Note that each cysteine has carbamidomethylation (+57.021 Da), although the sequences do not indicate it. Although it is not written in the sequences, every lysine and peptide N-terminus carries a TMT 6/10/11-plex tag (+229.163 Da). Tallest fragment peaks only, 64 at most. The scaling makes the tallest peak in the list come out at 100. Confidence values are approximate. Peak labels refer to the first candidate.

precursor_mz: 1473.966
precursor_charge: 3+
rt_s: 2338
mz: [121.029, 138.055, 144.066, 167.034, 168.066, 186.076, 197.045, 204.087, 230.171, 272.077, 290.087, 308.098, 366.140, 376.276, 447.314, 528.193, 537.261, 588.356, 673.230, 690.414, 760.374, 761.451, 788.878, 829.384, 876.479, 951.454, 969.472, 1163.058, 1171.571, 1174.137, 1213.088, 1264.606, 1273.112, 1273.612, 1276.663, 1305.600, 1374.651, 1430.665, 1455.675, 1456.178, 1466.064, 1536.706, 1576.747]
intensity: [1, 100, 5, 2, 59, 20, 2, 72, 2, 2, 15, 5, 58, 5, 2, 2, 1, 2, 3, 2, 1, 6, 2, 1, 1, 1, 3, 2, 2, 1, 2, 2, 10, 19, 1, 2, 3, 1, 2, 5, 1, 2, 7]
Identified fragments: 138.055 is HexNAc fragment oxonium, 144.066 is HexNAc fragment oxonium, 168.066 is HexNAc-2H2O oxonium, 186.076 is HexNAc-H2O oxonium, 204.087 is HexNAc oxonium, 230.171 is tag ion, 366.140 is HexHexNAc oxonium, 376.276 is y1, 447.314 is y2, 528.193 is Hex2HexNAc oxonium, 690.414 is y4, 761.451 is y5, 788.878 is y12^2+, 876.479 is y6, 1171.571 is Y0^2+, 1273.112 is Y1^2+, 1273.612 is Y1^2+ isotope, 1374.651 is Y2^2+, 1455.675 is Y3^2+, 1456.178 is Y3^2+ isotope, 1536.706 is Y4^2+, 1576.747 is y12
Proposed sequence: NATSYPPMCSQDAGWAK with an N-glycan of about 2077 Da, composition not settled, taking the precursor as the M+1 isotope peak, 0.90
Observed mass: 4418.876 Da

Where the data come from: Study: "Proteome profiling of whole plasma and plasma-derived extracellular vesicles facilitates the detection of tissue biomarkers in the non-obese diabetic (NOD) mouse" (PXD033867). The specimen is from Mus musculus. Recorded for this sample: strain: NOD; fraction: HiRIEF fraction 02. Proteins were subjected to digestion with trypsin. Mass spectrometer Q Exactive HF, fragmentation HCD.